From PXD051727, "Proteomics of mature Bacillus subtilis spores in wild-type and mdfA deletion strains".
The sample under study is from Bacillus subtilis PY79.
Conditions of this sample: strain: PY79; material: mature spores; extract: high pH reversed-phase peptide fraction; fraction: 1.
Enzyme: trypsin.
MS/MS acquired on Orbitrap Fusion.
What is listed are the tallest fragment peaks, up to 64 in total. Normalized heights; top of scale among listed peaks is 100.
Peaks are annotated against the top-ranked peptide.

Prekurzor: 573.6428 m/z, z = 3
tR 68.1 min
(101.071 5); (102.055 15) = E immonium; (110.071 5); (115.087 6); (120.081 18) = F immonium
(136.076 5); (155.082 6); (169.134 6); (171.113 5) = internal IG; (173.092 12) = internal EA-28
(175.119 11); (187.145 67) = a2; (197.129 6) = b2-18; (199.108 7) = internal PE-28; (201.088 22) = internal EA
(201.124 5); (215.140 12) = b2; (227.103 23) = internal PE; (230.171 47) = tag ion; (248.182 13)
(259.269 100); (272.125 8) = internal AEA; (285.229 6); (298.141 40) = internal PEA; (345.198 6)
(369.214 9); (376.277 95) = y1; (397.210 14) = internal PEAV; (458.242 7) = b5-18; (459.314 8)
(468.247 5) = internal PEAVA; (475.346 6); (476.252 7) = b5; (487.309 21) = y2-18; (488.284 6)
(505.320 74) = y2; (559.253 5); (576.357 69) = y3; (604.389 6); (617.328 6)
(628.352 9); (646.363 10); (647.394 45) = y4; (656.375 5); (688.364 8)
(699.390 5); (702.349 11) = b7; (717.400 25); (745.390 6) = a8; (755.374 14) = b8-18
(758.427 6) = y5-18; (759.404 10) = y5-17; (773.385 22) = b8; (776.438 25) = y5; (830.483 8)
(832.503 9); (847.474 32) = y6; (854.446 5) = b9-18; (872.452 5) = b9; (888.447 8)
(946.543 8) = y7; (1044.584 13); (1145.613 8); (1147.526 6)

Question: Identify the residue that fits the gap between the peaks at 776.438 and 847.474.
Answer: Subtraction gives 71.036, which matches the residue mass of alanine (A) (71.037).

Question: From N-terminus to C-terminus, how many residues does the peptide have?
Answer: 15 amino acid residues.

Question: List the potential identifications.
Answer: TIGGFPEAVAEAAEK[TMT6plex] (confidence 0.99)

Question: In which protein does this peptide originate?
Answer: Arginine--tRNA ligase (argS, P46906), residues 478 to 492.